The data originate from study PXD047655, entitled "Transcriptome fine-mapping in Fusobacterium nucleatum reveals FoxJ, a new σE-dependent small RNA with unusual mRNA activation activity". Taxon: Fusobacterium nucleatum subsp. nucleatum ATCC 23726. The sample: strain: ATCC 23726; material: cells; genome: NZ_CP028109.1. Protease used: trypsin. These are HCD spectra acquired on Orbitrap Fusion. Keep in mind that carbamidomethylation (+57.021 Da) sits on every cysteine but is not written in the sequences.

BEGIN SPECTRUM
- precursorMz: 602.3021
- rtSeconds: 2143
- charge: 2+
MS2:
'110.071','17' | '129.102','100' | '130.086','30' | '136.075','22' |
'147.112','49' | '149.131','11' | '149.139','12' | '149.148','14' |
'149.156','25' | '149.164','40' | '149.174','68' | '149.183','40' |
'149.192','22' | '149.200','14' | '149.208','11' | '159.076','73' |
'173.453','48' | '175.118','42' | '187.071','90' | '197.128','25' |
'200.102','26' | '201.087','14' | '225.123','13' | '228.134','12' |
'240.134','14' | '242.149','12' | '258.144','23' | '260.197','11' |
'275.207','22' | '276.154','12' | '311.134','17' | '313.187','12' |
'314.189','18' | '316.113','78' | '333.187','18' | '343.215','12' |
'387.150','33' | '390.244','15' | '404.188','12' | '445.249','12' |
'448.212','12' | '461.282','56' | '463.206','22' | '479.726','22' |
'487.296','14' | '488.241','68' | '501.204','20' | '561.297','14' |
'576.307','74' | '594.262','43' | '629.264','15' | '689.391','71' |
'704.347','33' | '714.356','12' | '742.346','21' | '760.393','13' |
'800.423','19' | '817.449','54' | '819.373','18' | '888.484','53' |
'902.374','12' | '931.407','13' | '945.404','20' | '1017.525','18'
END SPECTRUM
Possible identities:
  DAEAQIN[+0.9840]ASRK (99%)
Monoisotopic mass: 1202.5891 Da
Mass error: +0.4 ppm
Intensity explained: 44%
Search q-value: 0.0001
Observed mass: 1202.590 Da
Order not fixed by the main ion series: D1-A2, S9-R10
Marked peaks: 129.102: y1-H2O | 187.071: b2 | 316.113: b3 | 576.307: y5 | 159.076: a2 | 689.391: y6 | 461.282: y4 | 817.449: y7 | 888.484: y8 | 147.112: y1 | 387.150: b4 | 130.086: y1-NH3 | 800.423: y7-NH3 | 1017.525: y9 | 390.244: y3 | 313.187: internal AQI